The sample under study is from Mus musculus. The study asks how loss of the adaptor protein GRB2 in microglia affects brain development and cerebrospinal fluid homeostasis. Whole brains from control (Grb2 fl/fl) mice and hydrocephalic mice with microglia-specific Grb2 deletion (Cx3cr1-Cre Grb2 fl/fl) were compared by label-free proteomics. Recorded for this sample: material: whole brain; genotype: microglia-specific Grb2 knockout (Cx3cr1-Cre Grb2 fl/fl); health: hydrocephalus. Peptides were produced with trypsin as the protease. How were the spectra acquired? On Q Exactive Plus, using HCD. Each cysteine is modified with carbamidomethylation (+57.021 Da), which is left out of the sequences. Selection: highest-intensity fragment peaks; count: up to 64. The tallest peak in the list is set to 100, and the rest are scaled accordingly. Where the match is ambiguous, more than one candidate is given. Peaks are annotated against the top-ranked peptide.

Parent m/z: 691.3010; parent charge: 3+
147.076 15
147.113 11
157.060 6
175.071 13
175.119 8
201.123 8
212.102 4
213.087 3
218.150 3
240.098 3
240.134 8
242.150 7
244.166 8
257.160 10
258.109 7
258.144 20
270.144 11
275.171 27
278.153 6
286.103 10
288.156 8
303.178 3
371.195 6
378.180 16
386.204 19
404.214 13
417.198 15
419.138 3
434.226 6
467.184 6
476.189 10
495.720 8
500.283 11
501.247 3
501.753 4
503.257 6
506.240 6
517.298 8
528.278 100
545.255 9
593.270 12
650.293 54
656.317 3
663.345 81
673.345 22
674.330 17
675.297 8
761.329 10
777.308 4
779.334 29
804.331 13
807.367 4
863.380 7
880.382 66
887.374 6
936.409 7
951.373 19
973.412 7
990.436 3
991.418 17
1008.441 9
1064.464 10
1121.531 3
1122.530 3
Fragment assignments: 147.113 (y1) | 218.150 (y2) | 378.180 (y3) | 506.240 (y4) | 593.270 (y5) | 650.293 (y6) | 779.334 (y7) | 880.382 (y8) | 1008.441 (y9) | 1121.531 (y10) | 175.071 (b2) | 419.138 (b4) | 675.297 (b6) | 804.331 (b7) | 951.373 (b8) | 476.189 (b8++) | 1064.464 (b9) | 201.123 (y2-NH3) | 761.329 (y7-H2O) | 990.436 (y9-H2O) | 991.418 (y9-NH3) | 495.720 (y9-H2O++) | 157.060 (b2-H2O) | 286.103 (b3-H2O) | 887.374 (b8-CH4SO) | 467.184 (b8-H2O++) | 147.076 (a2) | 240.098 (int. QE-H2O) | 242.150 (int. LQ) | 257.160 (int. KQ) | 258.109 (int. QE) | 386.204 (int. KQE) | 1122.530 (y10 isotope)
Leading candidate: SSEDKQEM(ox)LQTEGSQCAK
Estimated confidence: 99%
Mass error: -1.1 ppm; Bonds covered: 14 of 17; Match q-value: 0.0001; Protein match: V-type proton ATPase subunit H (Atp6v1h, Q8BVE3); Precursor neutral mass: 2070.881 Da; Order taken from the database: E3-D4, K5-Q6